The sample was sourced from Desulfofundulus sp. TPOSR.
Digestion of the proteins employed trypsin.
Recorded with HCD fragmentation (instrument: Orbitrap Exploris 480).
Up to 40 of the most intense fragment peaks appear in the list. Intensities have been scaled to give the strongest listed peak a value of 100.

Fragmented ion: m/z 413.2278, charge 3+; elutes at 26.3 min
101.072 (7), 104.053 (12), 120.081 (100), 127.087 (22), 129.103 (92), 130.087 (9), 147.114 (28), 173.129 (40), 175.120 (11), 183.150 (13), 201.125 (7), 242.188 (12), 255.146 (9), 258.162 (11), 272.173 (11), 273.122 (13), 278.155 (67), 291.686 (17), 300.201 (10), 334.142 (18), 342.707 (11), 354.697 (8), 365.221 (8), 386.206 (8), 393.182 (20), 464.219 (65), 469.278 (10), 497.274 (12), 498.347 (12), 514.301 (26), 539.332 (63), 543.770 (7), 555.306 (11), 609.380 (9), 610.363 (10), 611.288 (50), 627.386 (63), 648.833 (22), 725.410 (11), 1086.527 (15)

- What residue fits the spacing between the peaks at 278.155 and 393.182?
  Here the gap is 115.027, a match for aspartate (D) with its residue mass of 115.027.

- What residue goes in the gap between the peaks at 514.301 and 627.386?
  The two peaks differ by 113.085; this matches leucine or isoleucine (L/I), residue mass 113.084.

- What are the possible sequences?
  {"LKTGNLFADMK": "99%"}

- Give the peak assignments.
  immonium M (104.053), immonium F (120.081), y1-H2O (129.103), y1-NH3 (130.087), y1 (147.114), b2 (242.188), internal-TGN (273.122), y2 (278.155), internal-FAD (334.142), internal-TGNL (386.206), y3 (393.182), y4 (464.219), b5-NH3 (497.274), b5 (514.301), b6-H2O (609.380), b6-NH3 (610.363), y5 (611.288), b6 (627.386)

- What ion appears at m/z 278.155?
  m/z 278.155 = y2; the last 2 residues (MK), charge 1+.

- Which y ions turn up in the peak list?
  y1, y2, y3, y4 and y5.

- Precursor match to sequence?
  Compared with the calculated m/z (413.2252), the error amounts to +6.4 ppm.

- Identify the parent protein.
  Heterodisulfide reductase subunit C (SAMN02745219_00998, A0A1M6DTW5, Desulfofundulus thermosubterraneus), residues 145 to 155.